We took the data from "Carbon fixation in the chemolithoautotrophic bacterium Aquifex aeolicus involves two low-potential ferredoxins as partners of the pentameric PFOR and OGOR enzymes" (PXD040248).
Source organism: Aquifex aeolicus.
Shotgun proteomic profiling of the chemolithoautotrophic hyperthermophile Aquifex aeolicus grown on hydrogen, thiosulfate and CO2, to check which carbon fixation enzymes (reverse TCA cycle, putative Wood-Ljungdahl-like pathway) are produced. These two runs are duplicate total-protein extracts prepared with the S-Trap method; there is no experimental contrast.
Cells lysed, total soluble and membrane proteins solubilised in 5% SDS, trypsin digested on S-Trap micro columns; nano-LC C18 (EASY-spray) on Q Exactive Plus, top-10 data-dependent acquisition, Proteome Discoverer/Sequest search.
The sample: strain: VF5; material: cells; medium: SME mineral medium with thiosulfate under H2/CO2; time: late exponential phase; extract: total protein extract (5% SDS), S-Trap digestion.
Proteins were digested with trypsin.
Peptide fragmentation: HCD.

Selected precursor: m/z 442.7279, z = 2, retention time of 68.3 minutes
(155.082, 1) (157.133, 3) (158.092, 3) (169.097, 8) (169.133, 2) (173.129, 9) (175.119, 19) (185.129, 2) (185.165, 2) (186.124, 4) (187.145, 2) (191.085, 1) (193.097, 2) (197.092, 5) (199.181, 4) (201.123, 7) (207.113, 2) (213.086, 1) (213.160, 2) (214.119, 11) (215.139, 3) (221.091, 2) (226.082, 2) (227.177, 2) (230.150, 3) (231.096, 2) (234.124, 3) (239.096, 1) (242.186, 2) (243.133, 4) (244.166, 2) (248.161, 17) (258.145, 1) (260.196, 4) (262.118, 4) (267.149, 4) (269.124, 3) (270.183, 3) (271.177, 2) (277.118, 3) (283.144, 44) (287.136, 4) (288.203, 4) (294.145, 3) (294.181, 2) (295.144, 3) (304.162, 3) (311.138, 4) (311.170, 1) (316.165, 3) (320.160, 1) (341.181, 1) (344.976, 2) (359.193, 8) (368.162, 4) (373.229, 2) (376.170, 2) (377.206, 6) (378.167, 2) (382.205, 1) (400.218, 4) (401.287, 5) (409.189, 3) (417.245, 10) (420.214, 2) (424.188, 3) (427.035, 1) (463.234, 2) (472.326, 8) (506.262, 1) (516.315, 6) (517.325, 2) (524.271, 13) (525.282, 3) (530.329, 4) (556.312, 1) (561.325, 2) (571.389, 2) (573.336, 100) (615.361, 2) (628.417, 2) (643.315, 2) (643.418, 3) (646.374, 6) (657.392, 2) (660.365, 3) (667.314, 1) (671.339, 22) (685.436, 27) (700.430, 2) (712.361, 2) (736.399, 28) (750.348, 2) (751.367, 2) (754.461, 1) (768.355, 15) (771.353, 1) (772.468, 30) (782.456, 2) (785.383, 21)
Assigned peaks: y2 (248.161); y3 (377.206); y4 (524.271); y5 (671.339); y6 (785.383); b2 (214.119); y2-H2O (230.150); y3-H2O (359.193); y4-H2O (506.262); y6-NH3 (768.355); b2-NH3 (197.092); a2 (186.124); internal FET (378.167); internal NFF (409.189); internal FFE (424.188)
Top hit: VNFFETK 99%
Molecular formula: C42H61N9O12
Error: -3.1 ppm
Cleavages seen: 5 of 6
Organism: Aquifex aeolicus
Neutral mass: 883.441 Da
Residues the ladder does not order: T6-K7
Further peaks fit a co-eluting peptide: FYGVIER/2 at m/z 442.24, with y1 (175.119); y2 (304.162); b2 (311.138); b3 (368.162); y3 (417.245); y4 (516.315); y5 (573.336); y6 (736.399)